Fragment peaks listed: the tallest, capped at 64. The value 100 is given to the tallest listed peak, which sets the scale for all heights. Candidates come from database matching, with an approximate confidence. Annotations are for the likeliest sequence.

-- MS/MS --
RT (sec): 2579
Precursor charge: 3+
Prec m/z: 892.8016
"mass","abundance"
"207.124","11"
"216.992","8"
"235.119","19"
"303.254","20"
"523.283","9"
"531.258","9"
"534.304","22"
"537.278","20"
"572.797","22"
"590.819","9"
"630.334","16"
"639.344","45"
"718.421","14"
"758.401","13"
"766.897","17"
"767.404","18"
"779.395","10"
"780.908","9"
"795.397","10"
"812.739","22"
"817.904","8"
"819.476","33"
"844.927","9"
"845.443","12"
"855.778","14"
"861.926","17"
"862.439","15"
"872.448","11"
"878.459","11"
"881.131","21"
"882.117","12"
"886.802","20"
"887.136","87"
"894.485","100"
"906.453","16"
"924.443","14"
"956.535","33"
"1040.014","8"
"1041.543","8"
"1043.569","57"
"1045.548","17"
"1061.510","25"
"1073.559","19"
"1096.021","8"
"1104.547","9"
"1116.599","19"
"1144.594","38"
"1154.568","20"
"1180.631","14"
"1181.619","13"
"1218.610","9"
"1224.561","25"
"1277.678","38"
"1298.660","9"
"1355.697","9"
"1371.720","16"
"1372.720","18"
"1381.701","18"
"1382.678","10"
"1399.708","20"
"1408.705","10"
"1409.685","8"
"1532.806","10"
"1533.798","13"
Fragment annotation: 534.304 is y4, 718.421 is y5, 819.476 is y6, 956.535 is y7, 1043.569 is y8, 1180.631 is y9, 590.819 is y9 2+, 1277.678 is y10, 639.344 is y10 2+, 1532.806 is y13, 766.897 is y13 2+, 894.485 is y15 2+, 1073.559 is b8, 537.278 is b8 2+, 1144.594 is b9, 572.797 is b9 2+, 1298.660 is b11, 1399.708 is b12, 630.334 is y10-H2O 2+, 758.401 is y13-NH3 2+, 531.258 is b4-NH3, 1381.701 is b12-H2O, 1382.678 is b12-NH3, 1116.599 is a9, 1371.720 is a12, 886.802 is p-H2O 3+, 887.136 is p-NH3 3+, 207.124 is int(PH-CO), 235.119 is int(PH), 767.404 is y13 2+ M+1, 1372.720 is a12 M+1, 1533.798 is y13 M+1
Proposed peptides:
- EVYRHFGK(+56.03)APGTPHSHTK(+56.03)PYVR | good, 90%
Calculated monoisotopic mass: 2675.3721 Da; Explained intensity: 66%; Bonds covered: 11 of 21; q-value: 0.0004; Observed mass: 2675.383 Da

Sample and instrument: The biological material was derived from Homo sapiens. Sample conditions: strain: U2OS; material: cells (histone gel bands from total extract). Enzyme: trypsin. Tandem mass spectra were obtained on Q Exactive HF by means of HCD fragmentation.